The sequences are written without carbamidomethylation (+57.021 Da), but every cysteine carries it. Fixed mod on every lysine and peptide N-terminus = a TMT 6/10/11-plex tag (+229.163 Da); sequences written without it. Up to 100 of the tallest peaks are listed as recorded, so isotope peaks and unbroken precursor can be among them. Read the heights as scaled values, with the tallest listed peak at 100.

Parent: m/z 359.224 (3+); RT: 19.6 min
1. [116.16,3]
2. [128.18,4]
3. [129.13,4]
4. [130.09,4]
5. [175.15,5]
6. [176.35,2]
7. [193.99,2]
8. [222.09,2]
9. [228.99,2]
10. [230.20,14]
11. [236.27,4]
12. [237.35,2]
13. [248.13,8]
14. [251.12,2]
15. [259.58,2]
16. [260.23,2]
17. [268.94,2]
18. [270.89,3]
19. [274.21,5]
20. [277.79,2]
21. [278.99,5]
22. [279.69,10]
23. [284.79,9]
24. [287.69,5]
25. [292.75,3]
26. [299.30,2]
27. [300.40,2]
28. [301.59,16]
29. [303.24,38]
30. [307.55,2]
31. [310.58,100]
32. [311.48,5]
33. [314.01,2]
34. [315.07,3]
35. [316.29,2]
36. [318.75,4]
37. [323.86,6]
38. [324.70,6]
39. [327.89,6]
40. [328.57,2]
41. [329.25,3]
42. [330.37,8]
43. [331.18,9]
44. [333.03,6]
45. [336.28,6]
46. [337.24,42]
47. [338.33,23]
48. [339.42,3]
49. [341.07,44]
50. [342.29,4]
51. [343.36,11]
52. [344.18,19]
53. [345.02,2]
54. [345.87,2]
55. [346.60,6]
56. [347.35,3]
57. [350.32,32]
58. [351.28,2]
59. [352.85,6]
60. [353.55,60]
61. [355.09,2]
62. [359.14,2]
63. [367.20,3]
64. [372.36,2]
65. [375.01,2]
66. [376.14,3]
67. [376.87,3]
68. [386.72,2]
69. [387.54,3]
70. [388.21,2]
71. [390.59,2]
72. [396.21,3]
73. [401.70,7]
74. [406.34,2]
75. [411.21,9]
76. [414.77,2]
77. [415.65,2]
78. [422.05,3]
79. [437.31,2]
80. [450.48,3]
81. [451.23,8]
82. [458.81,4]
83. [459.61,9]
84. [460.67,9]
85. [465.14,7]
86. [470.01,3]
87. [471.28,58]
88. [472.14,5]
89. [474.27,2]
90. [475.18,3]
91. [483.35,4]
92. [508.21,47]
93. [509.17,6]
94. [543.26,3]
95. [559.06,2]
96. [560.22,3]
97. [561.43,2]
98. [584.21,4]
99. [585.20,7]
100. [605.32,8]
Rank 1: QLPPHVR
Estimated probability: 95%
Formula: C46[13C]4H83N14[15N]O11 | Matched intensity: 31% | Bonds covered: 5 of 6 | Taxon: Mus musculus | Neutral mass: 1074.650 Da
Assignments: 175.15 y1 | 274.21 y2 | 284.79 b3^2+ | 303.24 y5^2+ | 353.55 precursor-H2O^3+ | 411.21 y3 | 451.23 b6^2+ | 471.28 b2 | 472.14 b2 13C | 508.21 y4 | 509.17 y4 13C | 605.32 y5

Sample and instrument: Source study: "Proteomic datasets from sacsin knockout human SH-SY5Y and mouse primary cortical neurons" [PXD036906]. This one is from Mus musculus. Proteins were cut into peptides with trypsin. Frag. method: CID. Expect fragment mass errors of up to 0.5 m/z.